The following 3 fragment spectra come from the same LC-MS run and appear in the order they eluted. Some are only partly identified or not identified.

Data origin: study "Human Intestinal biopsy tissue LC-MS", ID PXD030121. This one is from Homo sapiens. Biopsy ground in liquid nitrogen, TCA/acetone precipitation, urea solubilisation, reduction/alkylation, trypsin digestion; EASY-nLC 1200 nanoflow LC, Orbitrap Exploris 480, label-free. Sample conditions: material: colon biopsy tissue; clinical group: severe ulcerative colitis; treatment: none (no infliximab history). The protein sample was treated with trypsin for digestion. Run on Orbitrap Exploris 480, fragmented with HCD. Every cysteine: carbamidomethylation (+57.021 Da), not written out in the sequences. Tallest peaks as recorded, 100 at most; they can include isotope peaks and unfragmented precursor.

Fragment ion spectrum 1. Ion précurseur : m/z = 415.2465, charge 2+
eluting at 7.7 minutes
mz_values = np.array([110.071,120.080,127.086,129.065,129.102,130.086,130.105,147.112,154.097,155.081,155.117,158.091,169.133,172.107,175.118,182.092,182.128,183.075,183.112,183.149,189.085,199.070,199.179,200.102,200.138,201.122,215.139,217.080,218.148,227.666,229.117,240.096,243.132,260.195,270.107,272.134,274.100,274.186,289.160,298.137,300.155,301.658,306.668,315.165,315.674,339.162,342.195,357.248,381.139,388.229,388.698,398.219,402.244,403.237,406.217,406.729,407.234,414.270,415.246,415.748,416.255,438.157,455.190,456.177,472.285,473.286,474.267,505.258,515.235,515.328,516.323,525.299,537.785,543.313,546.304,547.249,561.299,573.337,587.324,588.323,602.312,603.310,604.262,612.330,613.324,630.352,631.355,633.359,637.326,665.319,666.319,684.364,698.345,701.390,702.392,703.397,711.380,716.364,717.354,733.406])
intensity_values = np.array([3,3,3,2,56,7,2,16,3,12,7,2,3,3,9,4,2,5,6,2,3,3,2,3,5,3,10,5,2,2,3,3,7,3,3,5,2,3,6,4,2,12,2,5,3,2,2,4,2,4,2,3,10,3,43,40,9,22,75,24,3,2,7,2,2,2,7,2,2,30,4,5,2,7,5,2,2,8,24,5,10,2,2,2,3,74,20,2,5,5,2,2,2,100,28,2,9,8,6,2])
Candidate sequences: {"KAGGTK[Carbamyl]PK": "leaning", "KAGGTKPK[Carbamyl]": "doubtful"}
Too few site-determining ions to place the modification firmly.
Peak assignments (best match): 129.102 -> y1-H2O | 130.086 -> y1-NH3 | 130.105 -> y1-H2O M+1 | 147.112 -> y1 | 182.128 -> b2-H2O | 183.112 -> b2-NH3 | 200.138 -> b2 | 342.195 -> b7++ | 406.729 -> p-NH3++ | 407.234 -> p-NH3++ M+1 | 415.246 -> p++ | 415.748 -> p++ M+1 | 516.323 -> y4 | 573.337 -> y5 | 613.324 -> y6-NH3 | 630.352 -> y6 | 631.355 -> y6 M+1 | 684.364 -> y7-NH3 | 701.390 -> y7 | 702.392 -> y7 M+1 | 703.397 -> y7 M+2

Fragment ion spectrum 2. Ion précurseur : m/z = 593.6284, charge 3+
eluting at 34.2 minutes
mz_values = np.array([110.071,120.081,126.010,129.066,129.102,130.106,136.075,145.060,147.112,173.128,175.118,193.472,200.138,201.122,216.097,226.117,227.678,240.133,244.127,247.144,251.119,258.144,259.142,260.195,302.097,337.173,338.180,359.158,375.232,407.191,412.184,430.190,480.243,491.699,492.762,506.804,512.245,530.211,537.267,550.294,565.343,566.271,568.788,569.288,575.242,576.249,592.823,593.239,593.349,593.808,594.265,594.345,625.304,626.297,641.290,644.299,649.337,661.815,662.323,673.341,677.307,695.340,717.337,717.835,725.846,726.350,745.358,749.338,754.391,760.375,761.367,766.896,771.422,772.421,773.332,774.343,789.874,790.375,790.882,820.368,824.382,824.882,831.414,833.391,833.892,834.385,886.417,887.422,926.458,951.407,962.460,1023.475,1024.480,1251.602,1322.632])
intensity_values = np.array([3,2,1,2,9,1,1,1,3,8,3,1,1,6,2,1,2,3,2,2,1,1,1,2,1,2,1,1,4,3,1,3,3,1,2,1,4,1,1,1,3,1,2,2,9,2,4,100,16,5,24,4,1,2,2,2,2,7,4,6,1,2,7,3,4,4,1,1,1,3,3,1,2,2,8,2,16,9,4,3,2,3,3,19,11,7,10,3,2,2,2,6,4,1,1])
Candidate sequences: {"LSGAQADLHIED[Dehydrated]GDSIR": "tentative", "LSGAQADLHIEDGD[Dehydrated]SIR": "tentative"}
Too few site-determining ions to place the modification firmly.
Peak assignments (best match): 110.071 -> imm H | 129.066 -> GA internal | 145.060 -> SG internal | 173.128 -> a2 | 175.118 -> y1 | 201.122 -> b2 | 216.097 -> SGA internal | 240.133 -> b3-H2O | 258.144 -> b3 | 375.232 -> y3 | 512.245 -> y9++ | 568.788 -> y10++ | 569.288 -> y10++ M+1 | 626.297 -> y11++ | 644.299 -> y6 | 661.815 -> y12++ | 717.337 -> y13-NH3++ | 717.835 -> y13-NH3++ M+1 | 725.846 -> y13++ | 726.350 -> y13++ M+1 | 761.367 -> y14++ | 773.332 -> y7 | 789.874 -> y15++ | 790.375 -> y15++ M+1 | 790.882 -> y15++ M+2 | 824.382 -> y16-H2O++ | 824.882 -> y16-H2O++ M+1 | 833.391 -> y16++ | 833.892 -> y16++ M+1 | 886.417 -> y8 | 887.422 -> y8 M+1 | 1023.475 -> y9 | 1024.480 -> y9 M+1 | 1251.602 -> y11 | 1322.632 -> y12

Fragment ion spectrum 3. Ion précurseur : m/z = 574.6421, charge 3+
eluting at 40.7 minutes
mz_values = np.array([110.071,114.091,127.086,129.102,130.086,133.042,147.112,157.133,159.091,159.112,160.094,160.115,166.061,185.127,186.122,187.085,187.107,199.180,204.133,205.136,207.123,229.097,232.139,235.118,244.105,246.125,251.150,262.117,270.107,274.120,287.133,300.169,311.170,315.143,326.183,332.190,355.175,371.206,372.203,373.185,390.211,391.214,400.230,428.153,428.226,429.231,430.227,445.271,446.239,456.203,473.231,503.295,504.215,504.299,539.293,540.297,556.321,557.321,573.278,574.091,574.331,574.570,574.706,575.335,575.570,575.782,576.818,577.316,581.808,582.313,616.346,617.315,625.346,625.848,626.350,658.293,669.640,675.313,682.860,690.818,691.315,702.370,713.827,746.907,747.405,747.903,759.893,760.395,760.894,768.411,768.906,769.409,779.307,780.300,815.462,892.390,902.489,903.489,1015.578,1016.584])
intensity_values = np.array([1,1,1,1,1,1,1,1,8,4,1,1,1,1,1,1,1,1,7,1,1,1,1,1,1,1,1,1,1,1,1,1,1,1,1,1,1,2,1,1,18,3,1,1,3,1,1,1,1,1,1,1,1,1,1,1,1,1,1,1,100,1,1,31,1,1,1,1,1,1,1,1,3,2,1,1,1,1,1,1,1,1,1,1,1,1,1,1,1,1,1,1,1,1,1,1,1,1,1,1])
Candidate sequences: {"SVK[Carbamyl]DPHLSLEQLGQK": "fairly confident"}
Peak assignments: 110.071 -> imm H | 129.102 -> y1-H2O | 130.086 -> y1-NH3 | 147.112 -> y1 | 159.112 -> a2 | 160.115 -> a2 M+1 | 187.107 -> b2 | 332.190 -> y3 | 445.271 -> y4 | 456.203 -> b4-NH3 | 473.231 -> b4 | 576.818 -> y10++ | 577.316 -> y10++ M+1 | 616.346 -> y11-H2O++ | 625.346 -> y11++ | 625.848 -> y11++ M+1 | 626.350 -> y11++ M+2 | 682.860 -> y12++ | 702.370 -> y6 | 759.893 -> y13-NH3++ | 760.395 -> y13-NH3++ M+1 | 760.894 -> y13-NH3++ M+2 | 768.411 -> y13++ | 768.906 -> y13++ M+1 | 769.409 -> y13++ M+2 | 815.462 -> y7 | 902.489 -> y8 | 903.489 -> y8 M+1 | 1015.578 -> y9 | 1016.584 -> y9 M+1